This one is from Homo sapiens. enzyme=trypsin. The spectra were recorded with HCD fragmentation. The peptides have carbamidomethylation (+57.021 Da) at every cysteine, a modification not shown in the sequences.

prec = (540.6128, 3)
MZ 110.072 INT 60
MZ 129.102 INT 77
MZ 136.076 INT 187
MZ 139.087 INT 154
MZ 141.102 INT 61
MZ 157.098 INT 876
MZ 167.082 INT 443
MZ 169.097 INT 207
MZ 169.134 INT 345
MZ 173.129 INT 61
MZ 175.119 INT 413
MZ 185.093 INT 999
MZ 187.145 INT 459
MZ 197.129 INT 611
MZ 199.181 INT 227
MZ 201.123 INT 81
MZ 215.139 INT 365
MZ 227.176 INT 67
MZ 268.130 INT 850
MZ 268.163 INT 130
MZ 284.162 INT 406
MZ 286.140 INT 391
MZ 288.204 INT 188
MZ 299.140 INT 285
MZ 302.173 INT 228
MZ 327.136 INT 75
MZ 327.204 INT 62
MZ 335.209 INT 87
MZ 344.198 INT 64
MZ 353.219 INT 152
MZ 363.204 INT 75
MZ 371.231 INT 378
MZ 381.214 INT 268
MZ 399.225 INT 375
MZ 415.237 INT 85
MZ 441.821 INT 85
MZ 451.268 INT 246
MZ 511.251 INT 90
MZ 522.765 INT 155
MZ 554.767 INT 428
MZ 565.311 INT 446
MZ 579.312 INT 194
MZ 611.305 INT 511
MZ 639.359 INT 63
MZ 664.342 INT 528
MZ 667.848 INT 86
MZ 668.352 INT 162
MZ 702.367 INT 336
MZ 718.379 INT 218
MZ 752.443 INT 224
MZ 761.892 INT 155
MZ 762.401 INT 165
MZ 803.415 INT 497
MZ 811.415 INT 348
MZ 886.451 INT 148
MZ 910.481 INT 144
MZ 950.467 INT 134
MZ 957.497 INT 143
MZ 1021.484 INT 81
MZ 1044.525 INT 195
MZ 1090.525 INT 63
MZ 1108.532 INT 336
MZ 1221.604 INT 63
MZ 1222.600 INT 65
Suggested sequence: PSTIISAM[+15.9949]THNYLR
Confidence: high, 99%
Lower-ranked matches: -
PTMs: oxidation on M8
Chemical formula: C70H114N20O22S
Explained intensity: 79%
From protein: Inactive polypeptide N-acetylgalactosaminyltransferase-like protein 5 (GALNTL5, Q7Z4T8)
Location: 369-382
Organism: Homo sapiens
What each peak is: 110.072 -> imm H | 136.076 -> imm Y | 157.098 -> a(2) | 167.082 -> b(2)-H2O | 173.129 -> internal-IS-CO | 175.119 -> y(1) | 185.093 -> b(2) | 187.145 -> internal-TI-CO | 197.129 -> internal-TI-H2O | 199.181 -> internal-II-CO | 201.123 -> internal-IS | 215.139 -> internal-TI | 227.176 -> internal-II | 268.130 -> b(3)-H2O | 284.162 -> internal-STI-H2O | 286.140 -> b(3) | 288.204 -> y(2) | 302.173 -> internal-STI | 371.231 -> a(4) | 381.214 -> b(4)-H2O | 399.225 -> b(4) | 451.268 -> y(3) | 511.251 -> y(8) 2+ | 522.765 -> y(9)-CH4SO 2+ | 554.767 -> y(9) 2+ | 565.311 -> y(4) | 579.312 -> y(10)-CH4SO 2+ | 611.305 -> y(10) 2+ | 667.848 -> y(11) 2+ | 702.367 -> y(5) | 718.379 -> y(12) 2+ | 761.892 -> y(13) 2+ | 762.401 -> y(13) 2+ isotope | 803.415 -> y(6) | 886.451 -> y(7)-CH4SO | 950.467 -> y(7) | 957.497 -> y(8)-CH4SO | 1021.484 -> y(8) | 1044.525 -> y(9)-CH4SO | 1090.525 -> y(9)-H2O | 1108.532 -> y(9) | 1221.604 -> y(10) | 1222.600 -> y(10) isotope